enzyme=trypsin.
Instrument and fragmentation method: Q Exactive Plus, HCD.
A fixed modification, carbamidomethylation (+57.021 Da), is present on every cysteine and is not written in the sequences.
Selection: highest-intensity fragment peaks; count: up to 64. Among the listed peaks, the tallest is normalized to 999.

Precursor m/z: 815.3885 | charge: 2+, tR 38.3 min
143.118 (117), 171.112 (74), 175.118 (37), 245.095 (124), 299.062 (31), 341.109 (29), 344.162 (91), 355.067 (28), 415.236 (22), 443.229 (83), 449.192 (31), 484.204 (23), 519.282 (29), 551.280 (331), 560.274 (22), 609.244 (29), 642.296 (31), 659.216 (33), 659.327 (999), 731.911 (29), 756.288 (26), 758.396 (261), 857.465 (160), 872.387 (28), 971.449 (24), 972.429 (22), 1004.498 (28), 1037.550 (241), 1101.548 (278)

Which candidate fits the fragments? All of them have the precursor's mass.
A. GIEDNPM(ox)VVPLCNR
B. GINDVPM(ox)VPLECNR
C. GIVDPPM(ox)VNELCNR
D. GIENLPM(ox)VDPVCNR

Answer A: GIEDNPM(ox)VVPLCNR.

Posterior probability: 0.99
Fragment ions:
a2	143.118
b2	171.112
y1	175.118
PM(ox) internal	245.095
PM(ox)V internal	344.162
PM(ox)VV internal	443.229
y3	449.192
y9-CH4SO++	519.282
y9++	551.280
b6-NH3	609.244
y5-NH3	642.296
y5	659.327
b7-NH3	756.288
y6	758.396
y7	857.465
b8	872.387
b9	971.449
y8	1004.498
y9-CH4SO	1037.550
y9	1101.548